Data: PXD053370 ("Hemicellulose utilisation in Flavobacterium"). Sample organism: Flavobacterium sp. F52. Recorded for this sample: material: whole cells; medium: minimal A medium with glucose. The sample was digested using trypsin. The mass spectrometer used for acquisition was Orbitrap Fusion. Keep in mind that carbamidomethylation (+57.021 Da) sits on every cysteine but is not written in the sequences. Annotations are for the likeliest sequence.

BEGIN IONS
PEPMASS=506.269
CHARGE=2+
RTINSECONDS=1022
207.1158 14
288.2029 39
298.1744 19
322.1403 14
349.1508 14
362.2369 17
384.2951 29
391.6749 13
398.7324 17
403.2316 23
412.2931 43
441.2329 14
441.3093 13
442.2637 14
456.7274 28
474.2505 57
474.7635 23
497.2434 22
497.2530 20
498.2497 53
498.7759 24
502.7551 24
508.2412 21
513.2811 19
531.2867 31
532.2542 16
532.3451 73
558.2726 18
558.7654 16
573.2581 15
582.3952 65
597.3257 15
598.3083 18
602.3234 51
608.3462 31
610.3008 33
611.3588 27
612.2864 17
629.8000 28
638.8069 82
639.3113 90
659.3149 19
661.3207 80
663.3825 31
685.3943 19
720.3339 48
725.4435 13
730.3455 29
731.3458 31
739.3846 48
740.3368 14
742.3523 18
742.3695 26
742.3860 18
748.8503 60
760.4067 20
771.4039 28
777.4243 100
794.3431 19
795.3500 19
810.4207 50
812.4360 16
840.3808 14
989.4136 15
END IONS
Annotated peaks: 207.12 a2 | 349.15 b3 | 362.24 y3 | 532.35 y5 | 663.38 y6 | 760.41 y7-NH3 | 777.42 y7
Best candidate: SFNMGISKK
P(correct): 90%
Mods: none; Theoretical neutral mass: 1010.5219 Da; Share of listed intensity explained: 14%; Backbone bonds with an ion: 4 of 8; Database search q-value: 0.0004; Neutral mass: 1010.523 Da; Residues the ladder does not order: S1-F2, G5-I6, S7-K9